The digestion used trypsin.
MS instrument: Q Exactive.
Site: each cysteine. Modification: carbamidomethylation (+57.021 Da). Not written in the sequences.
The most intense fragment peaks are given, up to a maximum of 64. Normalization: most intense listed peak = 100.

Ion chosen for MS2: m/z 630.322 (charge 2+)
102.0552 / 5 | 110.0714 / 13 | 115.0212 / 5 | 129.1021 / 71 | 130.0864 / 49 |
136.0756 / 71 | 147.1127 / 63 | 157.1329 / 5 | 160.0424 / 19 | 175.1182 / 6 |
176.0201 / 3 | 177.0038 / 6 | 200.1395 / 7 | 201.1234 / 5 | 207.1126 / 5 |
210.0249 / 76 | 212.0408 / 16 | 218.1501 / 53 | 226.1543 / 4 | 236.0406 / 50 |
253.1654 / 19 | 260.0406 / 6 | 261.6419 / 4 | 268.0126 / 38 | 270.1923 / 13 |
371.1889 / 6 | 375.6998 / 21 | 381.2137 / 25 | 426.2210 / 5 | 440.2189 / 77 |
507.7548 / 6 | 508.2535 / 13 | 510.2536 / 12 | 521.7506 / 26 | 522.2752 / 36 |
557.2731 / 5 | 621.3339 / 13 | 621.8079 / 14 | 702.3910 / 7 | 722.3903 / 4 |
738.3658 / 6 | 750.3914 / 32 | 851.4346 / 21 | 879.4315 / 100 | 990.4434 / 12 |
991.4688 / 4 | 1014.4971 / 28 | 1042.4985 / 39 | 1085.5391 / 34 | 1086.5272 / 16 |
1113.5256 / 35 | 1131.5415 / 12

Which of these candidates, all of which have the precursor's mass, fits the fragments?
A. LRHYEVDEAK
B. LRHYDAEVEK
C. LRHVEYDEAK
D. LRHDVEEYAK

D

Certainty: 0.99
Annotation: 147.1127 y(1) | 218.1501 y(2) | 381.2137 y(3) | 510.2536 y(4) | 738.3658 y(6) | 990.4434 y(8) | 270.1923 b(2) | 522.2752 b(4) | 750.3914 b(6) | 375.6998 b(6)(2+) | 879.4315 b(7) | 440.2189 b(7)(2+) | 1042.4985 b(8) | 521.7506 b(8)(2+) | 1113.5256 b(9) | 557.2731 b(9)(2+) | 129.1021 y(1)-18 | 130.0864 y(1)-17 | 200.1395 y(2)-18 | 201.1234 y(2)-17 | 253.1654 b(2)-17 | 722.3903 a(6) | 851.4346 a(7) | 1014.4971 a(8) | 1085.5391 a(9) | 621.8079 parent-17(2+) | 102.0552 Imm-E | 110.0714 Imm-H | 136.0756 Imm-Y